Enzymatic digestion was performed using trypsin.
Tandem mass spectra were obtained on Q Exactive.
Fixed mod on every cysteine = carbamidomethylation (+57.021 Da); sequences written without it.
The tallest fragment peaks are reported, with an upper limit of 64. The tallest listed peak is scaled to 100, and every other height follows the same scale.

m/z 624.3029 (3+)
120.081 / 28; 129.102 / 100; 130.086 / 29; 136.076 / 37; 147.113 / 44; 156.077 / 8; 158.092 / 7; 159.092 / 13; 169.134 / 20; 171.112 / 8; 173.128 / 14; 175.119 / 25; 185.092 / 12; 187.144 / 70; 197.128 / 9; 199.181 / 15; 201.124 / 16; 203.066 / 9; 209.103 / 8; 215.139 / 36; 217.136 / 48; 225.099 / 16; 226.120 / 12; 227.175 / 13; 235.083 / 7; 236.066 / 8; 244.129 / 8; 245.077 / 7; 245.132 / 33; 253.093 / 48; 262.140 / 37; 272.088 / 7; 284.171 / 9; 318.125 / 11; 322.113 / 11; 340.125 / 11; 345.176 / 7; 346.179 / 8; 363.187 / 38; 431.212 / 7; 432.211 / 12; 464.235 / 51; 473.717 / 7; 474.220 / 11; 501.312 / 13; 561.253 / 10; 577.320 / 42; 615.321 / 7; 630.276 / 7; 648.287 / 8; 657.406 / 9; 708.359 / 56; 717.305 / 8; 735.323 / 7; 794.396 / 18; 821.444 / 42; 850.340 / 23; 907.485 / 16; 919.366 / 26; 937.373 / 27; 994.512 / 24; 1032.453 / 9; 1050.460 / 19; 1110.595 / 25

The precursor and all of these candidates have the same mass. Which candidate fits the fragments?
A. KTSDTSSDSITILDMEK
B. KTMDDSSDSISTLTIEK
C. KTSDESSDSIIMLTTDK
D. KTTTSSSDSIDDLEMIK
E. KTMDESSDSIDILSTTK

Answer: C
Matches among the b and y ions: 3 for A, 1 for B, 14 for C, 2 for D and 1 for E.

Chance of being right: 99%
Peak identities:
129.102  y1-H2O
130.086  y1-NH3
147.113  y1
244.129  y2-H2O
262.140  y2
345.176  y3-H2O
346.179  internal MLT
363.187  y3
431.212  internal LTTD
432.211  b4
464.235  y4
561.253  b5
577.320  y5
630.276  b6-H2O
648.287  b6
708.359  y6
717.305  b7-H2O
735.323  b7
821.444  y7
850.340  b8
919.366  b9-H2O
937.373  b9
1032.453  b10-H2O
1050.460  b10